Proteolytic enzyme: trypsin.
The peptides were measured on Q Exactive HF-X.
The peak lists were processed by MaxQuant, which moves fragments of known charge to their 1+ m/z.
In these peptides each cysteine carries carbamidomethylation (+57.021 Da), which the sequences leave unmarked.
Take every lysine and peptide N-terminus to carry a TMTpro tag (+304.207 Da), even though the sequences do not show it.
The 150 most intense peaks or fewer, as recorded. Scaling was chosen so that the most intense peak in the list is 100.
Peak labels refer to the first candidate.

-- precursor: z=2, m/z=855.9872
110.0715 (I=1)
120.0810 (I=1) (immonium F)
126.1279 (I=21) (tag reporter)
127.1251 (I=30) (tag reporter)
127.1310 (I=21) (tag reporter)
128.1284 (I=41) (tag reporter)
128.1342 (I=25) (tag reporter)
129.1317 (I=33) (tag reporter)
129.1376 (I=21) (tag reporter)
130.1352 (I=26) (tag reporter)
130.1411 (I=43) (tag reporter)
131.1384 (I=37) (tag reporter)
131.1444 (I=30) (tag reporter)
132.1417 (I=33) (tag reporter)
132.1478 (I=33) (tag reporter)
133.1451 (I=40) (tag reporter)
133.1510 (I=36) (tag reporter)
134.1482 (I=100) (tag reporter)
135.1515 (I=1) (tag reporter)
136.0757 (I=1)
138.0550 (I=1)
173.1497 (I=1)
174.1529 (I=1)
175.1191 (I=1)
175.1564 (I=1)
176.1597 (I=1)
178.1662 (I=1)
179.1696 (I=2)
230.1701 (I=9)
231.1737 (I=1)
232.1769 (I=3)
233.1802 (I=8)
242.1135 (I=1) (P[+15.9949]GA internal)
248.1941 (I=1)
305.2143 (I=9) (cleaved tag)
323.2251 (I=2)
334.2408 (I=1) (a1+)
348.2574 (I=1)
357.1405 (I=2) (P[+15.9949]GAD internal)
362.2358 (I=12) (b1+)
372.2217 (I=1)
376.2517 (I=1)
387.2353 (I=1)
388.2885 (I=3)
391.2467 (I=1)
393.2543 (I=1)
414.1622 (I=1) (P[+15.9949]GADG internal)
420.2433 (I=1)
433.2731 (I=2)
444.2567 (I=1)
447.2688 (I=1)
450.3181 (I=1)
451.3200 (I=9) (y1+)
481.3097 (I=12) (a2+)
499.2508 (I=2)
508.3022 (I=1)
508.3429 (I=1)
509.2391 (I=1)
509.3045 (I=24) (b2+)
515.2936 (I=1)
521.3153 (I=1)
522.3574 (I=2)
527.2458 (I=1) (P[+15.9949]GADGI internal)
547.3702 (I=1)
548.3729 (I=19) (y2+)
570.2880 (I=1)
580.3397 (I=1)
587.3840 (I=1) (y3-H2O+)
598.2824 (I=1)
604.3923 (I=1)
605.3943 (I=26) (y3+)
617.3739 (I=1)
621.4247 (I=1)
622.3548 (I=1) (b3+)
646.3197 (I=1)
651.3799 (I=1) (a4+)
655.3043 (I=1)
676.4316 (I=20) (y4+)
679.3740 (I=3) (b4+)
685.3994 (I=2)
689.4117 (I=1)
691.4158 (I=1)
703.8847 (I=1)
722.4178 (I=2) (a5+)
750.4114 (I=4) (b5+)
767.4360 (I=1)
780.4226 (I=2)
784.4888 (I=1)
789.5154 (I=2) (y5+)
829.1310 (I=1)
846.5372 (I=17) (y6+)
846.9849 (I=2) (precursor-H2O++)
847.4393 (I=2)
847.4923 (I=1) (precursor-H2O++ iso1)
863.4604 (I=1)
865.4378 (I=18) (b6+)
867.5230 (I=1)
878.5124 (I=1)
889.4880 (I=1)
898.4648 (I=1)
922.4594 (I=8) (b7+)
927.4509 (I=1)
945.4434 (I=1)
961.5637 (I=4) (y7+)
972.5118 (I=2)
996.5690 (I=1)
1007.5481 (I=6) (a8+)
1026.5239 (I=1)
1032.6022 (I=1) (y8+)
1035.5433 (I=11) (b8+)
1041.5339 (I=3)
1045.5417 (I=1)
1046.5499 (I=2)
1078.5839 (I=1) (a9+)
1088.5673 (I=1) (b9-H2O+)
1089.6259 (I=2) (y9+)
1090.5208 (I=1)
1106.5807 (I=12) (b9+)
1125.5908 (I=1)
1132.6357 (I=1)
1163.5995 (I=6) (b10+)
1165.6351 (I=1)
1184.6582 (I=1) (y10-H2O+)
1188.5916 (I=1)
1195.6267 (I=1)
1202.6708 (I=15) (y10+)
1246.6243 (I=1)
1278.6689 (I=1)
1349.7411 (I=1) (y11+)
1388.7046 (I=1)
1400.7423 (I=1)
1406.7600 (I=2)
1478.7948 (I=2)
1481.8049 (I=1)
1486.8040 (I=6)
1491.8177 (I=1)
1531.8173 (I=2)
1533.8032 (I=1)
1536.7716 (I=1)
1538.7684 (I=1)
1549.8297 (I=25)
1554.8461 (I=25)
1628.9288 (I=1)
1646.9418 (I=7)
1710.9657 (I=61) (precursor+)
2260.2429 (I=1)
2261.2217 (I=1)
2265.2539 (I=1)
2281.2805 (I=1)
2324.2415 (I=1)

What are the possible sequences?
{"GFP[+15.9949]GADGIAGPK": "90%"}

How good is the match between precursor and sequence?
The error is 0.0 ppm relative to the theoretical m/z of 855.9872.

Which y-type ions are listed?
y1, y2, y3, y4, y5, y6, y7, y8, y9, y10 and y11.

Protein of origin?
Collagen alpha-1(I) chain (COL1A1, A0A9F2KUT7), residues 485 to 496.

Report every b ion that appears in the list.
b1, b2, b3, b4, b5, b6, b7, b8, b9 and b10.